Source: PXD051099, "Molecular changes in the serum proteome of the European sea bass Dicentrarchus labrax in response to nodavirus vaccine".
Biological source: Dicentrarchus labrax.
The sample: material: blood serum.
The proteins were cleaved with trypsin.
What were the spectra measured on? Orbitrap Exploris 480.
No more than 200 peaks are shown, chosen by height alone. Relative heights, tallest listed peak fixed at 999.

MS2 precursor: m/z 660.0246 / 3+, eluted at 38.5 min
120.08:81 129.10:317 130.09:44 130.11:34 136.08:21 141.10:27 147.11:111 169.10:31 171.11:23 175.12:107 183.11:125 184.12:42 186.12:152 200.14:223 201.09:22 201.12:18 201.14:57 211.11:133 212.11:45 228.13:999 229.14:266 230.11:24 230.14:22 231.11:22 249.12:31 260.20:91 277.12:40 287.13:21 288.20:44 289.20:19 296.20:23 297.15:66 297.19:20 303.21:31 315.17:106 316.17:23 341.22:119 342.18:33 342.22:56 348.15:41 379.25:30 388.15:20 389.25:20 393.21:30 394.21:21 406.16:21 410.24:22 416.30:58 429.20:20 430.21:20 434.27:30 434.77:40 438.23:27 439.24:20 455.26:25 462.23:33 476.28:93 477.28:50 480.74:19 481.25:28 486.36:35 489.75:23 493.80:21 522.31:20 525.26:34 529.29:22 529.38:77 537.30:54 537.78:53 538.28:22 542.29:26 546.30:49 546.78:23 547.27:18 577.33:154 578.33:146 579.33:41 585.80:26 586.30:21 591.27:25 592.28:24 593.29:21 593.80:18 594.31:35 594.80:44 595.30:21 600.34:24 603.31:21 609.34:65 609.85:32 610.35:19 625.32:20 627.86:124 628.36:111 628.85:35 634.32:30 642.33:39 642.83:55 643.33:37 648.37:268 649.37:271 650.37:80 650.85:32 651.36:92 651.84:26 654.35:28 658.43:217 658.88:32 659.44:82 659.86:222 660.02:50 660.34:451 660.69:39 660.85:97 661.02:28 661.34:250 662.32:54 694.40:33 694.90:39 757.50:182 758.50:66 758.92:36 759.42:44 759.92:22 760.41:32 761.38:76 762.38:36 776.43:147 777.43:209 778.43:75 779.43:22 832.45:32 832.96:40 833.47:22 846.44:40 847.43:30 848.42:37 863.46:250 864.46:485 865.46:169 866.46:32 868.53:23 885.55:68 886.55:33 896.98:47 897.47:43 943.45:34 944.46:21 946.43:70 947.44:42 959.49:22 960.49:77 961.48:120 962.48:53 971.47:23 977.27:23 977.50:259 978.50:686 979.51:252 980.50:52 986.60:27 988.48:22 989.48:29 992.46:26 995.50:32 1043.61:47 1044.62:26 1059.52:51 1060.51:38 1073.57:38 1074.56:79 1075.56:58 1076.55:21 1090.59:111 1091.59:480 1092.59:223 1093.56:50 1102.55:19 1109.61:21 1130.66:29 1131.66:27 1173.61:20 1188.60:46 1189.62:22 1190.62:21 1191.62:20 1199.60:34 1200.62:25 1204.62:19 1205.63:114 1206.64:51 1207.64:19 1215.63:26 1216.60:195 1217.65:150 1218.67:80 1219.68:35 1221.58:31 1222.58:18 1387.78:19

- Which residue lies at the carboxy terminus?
  Lysine, symbol K.

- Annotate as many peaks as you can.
  147.11,y(1) +K
303.21,y(2) +R
416.30,y(3) +I
529.38,y(4) +I
757.50,y(6) +VE
379.25,y(6)(2+)
885.55,y(7) +Q
986.60,y(8) +T
493.80,y(8)(2+)
1043.61,y(9) +G
522.31,y(9)(2+)
1130.66,y(10) +S
609.34,y(11)(2+) +S
1387.78,y(13) +AV
694.40,y(13)(2+)
758.92,y(14)(2+) +E
832.45,y(15)(2+) +F
896.98,y(16)(2+) +E
186.12,b(2) +GK
315.17,b(3) +E
462.23,b(4) +F
591.27,b(5) +E
662.32,b(6) +A
761.38,b(7) +V
848.42,b(8) +S
992.46,b(10) +SG
547.27,b(11)(2+) +T
1221.58,b(12) +Q
129.10,y(1)-H2O
130.09,y(1)-NH3
200.14,y(3)-NH3(2+)
868.53,y(7)-NH3
434.27,y(7)-H2O(2+)
434.77,y(7)-NH3(2+)
600.34,y(11)-H2O(2+)
169.10,b(2)-NH3
297.15,b(3)-H2O
287.13,b(5)-H2O(2+)
634.32,a(6)
654.35,p-NH3(3+)
660.02,p(3+)
120.08,immonium F
130.11,y(1)-H2O isotope
316.17,b(3) isotope
609.85,y(11)(2+) isotope
610.35,y(11)(2+) 2nd isotope
758.50,y(6) isotope
759.42,y(14)(2+) isotope
759.92,y(14)(2+) 2nd isotope
762.38,b(7) isotope
832.96,y(15)(2+) isotope
886.55,y(7) isotope
1044.62,y(9) isotope
1131.66,y(10) isotope
1222.58,b(12) isotope

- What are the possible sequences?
  GKEFEAVSSGTQVEIIRK
Certainty: very strong, 99%
Further peaks fit a co-eluting peptide: INLNSQATSTLR, 2+, precursor 659.36. Ions: y(1) 175.12, b(2) 228.13, y(2) 288.20, b(3) 341.22, y(3) 389.25, b(4) 455.26, y(4) 476.28, y(5) 577.33, y(6) 648.37, y(7) 776.43, y(8) 863.46, y(9) 977.50, y(10) 1090.59, y(11) 1204.62